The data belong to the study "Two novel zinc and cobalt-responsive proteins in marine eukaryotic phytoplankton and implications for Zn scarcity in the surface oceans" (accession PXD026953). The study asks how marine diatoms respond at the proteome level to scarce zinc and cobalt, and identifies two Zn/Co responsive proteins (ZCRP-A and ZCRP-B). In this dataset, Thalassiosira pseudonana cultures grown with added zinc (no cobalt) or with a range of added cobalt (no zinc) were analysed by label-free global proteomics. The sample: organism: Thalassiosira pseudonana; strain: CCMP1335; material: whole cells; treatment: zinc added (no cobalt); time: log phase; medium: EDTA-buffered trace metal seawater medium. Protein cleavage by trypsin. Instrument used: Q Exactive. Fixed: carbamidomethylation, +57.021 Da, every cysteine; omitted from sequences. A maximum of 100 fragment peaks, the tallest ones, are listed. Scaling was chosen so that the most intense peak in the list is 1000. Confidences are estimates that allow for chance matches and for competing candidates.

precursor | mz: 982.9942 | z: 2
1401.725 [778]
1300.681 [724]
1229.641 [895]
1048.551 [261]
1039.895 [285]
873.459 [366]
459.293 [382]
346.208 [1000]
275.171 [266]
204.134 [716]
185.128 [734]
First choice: IAESYTAENIEDAVIAAGK
How sure: 99%
Mods: none; Chemical formula: C85H137N21O32; Theoretical neutral mass: 1963.9739 Da; Intensity explained: 91%; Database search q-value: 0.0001; Protein match: Carbamoyl phosphate synthase arginine-specific large chain (THAPSDRAFT_40323, B8BZG0); Position in protein: 539-557; Observed mass: 1963.974 Da
Explained peaks: y2 (204.13), y3 (275.17), y4 (346.21), y5 (459.29), y9 (873.46), y12 (1229.64), y13 (1300.68), y14 (1401.73), b2 (185.13)